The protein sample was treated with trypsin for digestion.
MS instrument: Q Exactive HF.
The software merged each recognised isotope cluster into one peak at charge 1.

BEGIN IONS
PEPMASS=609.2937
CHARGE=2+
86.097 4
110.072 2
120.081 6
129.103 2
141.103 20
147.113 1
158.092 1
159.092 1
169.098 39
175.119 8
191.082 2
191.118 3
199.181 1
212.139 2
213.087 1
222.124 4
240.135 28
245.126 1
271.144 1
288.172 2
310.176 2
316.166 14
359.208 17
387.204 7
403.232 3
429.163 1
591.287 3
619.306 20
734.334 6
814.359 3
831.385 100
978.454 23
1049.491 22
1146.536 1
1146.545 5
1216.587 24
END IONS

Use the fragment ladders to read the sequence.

The precursor, m/z 609.2937 with charge state 2+, has neutral mass 1216.573 Da.

We read the y series from the C-terminus, starting from water plus a proton (19.018):
y1 175.119: +156.101 = R
y3 403.232: +228.113 = a gap that fits D + L/I, or E + V, or M + P (order open)
y5 619.306: +216.074 = a gap that fits D + T, or E + S (order open)
y6 734.334: +115.028 = D
y7 831.385: +97.051 = P
y8 978.454: +147.069 = F
y9 1049.491: +71.037 = A
y10 1146.545: +97.054 = P
Gap from the last y ion to MH+: 71.04 = A

Stepping through the b ions from the N-terminus, beginning from a proton (1.007):
b2 169.098: +168.091 = a gap that fits A + P (order open)
b3 240.135: +71.037 = A
b4 387.204: +147.069 = F

These singly charged ions give only part of the sequence: APAFPD[216.074 Da][228.113 Da]R.

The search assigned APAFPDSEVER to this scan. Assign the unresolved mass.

Gap 216.074 -> SE (216.075)
Gap 228.113 -> VE (228.111)
Its calculated mass is 1216.572 Da, and the precursor gives 1216.573.

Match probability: 99%
Identified fragments:
175.119 y1
403.232 y3
619.306 y5
734.334 y6
831.385 y7
978.454 y8
1049.491 y9
1146.545 y10
169.098 b2
240.135 b3
387.204 b4
158.092 y1-NH3
814.359 y7-NH3
222.124 b3-H2O
141.103 a2
212.139 a3
359.208 a4
213.087 PD internal
316.166 PAF internal
429.163 PDSE internal
120.081 immonium F